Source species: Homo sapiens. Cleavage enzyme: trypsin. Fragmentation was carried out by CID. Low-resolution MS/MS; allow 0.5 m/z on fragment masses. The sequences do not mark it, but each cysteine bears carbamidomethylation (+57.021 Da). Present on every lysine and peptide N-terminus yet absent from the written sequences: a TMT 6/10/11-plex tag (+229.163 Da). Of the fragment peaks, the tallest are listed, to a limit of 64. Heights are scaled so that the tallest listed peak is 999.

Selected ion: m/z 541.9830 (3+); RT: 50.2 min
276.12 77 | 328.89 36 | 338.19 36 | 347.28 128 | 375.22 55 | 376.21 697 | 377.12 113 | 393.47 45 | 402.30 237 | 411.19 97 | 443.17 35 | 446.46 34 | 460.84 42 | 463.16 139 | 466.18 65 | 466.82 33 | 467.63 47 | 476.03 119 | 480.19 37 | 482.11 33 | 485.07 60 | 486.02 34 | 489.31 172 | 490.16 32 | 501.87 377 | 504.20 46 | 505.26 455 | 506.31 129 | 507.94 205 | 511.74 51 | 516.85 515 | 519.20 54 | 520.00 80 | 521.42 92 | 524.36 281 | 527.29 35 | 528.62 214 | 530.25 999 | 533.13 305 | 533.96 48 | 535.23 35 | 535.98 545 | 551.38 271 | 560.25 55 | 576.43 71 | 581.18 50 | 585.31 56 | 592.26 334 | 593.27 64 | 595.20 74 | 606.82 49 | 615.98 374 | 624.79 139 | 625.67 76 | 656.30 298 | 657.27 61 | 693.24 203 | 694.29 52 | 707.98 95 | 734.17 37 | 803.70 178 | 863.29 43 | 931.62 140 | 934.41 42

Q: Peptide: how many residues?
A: Length: 10 residues.

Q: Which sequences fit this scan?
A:
#1 ELLAFQTSEK (99%)

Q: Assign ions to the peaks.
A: {"y1 +K": 376.21, "y2 +E": 505.26, "y3 +S": 592.26, "y4 +T": 693.24, "y4 2+": 347.28, "y5 2+ +Q": 411.19, "b3 +ELL": 585.31, "b4 +A": 656.30, "b6 +FQ": 931.62, "b7 2+ +T": 516.85, "b7-H2O 2+": 507.94, "b8-H2O 2+": 551.38, "b9-H2O 2+": 615.98, "b5 2+ or y5-H2O 2+": 402.30, "precursor-H2O 3+": 535.98, "y1 M+1": 377.12, "y2 M+1": 506.31, "y3 M+1": 593.27, "b4 M+1": 657.27, "y4 M+1": 694.29}

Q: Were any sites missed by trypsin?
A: Missed cleavages: none.

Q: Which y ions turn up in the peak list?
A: y1, y2, y3, y4 and y5.